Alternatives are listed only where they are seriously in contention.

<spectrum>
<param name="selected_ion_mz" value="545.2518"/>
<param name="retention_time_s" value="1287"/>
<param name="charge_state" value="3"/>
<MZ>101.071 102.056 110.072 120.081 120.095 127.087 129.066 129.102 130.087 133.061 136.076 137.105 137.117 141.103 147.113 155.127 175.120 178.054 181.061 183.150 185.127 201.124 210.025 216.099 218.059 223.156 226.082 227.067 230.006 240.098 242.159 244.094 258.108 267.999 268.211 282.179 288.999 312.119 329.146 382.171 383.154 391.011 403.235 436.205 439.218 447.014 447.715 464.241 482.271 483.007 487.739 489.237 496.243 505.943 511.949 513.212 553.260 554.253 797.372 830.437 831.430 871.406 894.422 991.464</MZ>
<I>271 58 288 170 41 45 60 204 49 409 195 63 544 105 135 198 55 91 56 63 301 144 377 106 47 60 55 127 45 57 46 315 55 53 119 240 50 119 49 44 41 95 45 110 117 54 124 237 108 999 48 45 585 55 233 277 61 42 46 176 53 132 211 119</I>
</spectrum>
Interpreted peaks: 496.24 (y9 2+); 137.12 (y1-H2O); 244.09 (b2); 110.07 (immonium H); 101.07 (immonium Q); 464.24 (y9-CH4SO 2+); 894.42 (y8); 155.13 (y1); 227.07 (b2-NH3); 447.72 (y8 2+); 991.46 (y9); 439.22 (y3); 216.10 (a2); 553.26 (internal PPGSVD); 102.06 (immonium E); 226.08 (b2-H2O); 329.15 (internal QEA); 797.37 (y7); 554.25 (y4)
Top candidate: DQQEAAPPGSVDHM[Oxidation]K[Label:13C(6)15N(2)] (0.99)
Mods: oxidation on M14 and a heavy SILAC label on K15
Chemical formula: C60[13C]6H104N18[15N]2O26S
Calculated monoisotopic mass: 1632.7293 Da
Intensity explained: 37%
Cleavages seen: 7 of 14

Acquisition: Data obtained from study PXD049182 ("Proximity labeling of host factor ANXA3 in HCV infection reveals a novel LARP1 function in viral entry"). Experimental condition: organism: Homo sapiens; hepatitis C virus; strain: Huh7.5; material: cell lysate streptavidin pull-down; extract: biotinylated proteins, streptavidin enrichment, in-gel trypsin digest. Peptides were generated by digestion with trypsin. MS instrument: Q Exactive | fragmentation: HCD.